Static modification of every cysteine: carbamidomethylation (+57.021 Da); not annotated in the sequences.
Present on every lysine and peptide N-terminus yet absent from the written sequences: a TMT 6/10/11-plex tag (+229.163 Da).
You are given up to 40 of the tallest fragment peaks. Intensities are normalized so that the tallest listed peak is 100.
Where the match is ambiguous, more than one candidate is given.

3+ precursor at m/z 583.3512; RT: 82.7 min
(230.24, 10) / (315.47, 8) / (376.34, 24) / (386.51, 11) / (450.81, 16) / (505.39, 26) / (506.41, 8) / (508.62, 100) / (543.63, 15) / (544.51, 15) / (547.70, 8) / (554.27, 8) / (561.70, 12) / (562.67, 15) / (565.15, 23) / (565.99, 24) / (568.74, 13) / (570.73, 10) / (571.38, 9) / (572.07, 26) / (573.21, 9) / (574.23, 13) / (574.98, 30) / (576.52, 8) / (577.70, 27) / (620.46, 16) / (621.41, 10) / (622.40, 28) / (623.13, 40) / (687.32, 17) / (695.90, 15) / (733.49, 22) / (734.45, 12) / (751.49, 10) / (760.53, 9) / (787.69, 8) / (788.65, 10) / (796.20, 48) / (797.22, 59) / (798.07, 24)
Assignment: KALEDIDEK - secure
Modifications: only the fixed ones; Molecular formula: C69[13C]12H137N14[15N]3O24; Calculated monoisotopic mass: 1747.0336 Da; Error: -1.0 ppm; From protein: Nesprin-2 (SYNE2, Q8WXH0); Residues: 3666-3674; Residues the ladder does not order: K1-L3
Peaks accounted for: 376.34 is y(1) | 386.51 is b(3) 2+ | 450.81 is b(4) 2+ | 505.39 is y(2) | 506.41 is y(2) M+1 | 508.62 is b(5) 2+ | 565.15 is b(6) 2+ | 577.70 is prec-H2O 3+ | 620.46 is y(3) | 622.40 is b(7) 2+ | 687.32 is b(8) 2+ | 733.49 is y(4) | 734.45 is y(4) M+1

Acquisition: The analysed material came from Homo sapiens. Proteins were digested with trypsin. Acquisition: CID on Orbitrap Fusion Lumos. The fragment scans are low resolution (about ±0.5 m/z).